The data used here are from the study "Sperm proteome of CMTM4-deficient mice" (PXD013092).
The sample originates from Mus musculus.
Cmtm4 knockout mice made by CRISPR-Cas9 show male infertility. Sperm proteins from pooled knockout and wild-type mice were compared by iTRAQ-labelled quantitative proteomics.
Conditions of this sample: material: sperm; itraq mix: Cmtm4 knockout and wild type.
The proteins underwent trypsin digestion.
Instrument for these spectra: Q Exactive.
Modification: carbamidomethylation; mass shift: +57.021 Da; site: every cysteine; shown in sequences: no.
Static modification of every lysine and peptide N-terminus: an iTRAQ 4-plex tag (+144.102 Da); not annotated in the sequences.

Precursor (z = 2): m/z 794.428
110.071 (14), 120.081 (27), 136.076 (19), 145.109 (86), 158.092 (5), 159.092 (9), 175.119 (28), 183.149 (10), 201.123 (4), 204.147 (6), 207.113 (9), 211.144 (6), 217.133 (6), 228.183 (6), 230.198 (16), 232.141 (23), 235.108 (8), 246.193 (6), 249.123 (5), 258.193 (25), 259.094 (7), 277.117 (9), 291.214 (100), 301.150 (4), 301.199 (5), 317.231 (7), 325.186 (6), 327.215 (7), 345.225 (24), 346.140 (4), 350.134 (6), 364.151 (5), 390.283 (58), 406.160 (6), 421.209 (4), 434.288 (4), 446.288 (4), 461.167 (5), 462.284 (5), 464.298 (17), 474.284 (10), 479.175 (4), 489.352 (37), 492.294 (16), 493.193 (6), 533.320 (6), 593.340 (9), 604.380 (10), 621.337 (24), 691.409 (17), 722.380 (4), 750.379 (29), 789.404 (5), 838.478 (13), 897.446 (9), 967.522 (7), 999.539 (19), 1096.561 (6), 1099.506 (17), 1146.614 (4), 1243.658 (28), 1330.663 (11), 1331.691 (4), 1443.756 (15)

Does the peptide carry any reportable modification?
No, none to report.

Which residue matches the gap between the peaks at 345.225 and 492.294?
The separation is 147.069, consistent with phenylalanine (F) at residue mass 147.068.

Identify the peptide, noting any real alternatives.
ISFEEFSDVVK
Match probability: 0.99

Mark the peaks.
291.21 is y1 | 145.11 is intact tag | 390.28 is y2 | 489.35 is y3 | 750.38 is b5 | 120.08 is immonium F | 258.19 is b1 | 345.23 is b2 | 621.34 is b4 | 464.30 is a3 | 691.41 is y5 | 1099.51 is b8 | 492.29 is b3 | 230.20 is a1 | 838.48 is y6 | 1330.66 is y10 | 604.38 is y4 | 474.28 is b3-H2O | 897.45 is b6 | 277.12 is internal-FE | 593.34 is a4 | 207.11 is internal-SF-CO | 235.11 is internal-SF | 967.52 is y7 | 259.09 is internal-EE | 317.23 is a2 | 327.22 is b2-H2O | 350.13 is internal-FSD | 493.19 is internal-SFEE | 1096.56 is y8 | 406.16 is internal-FEE | 364.15 is internal-SFE | 249.12 is internal-FE-CO | 479.18 is internal-EFSD | 346.14 is internal-SFE-H2O | 722.38 is a5

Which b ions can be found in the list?
b1, b2, b3, b4, b5, b6 and b8.

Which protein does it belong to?
Calcineurin subunit B type 2 (Ppp3r2, Q63811), residues 148 to 158.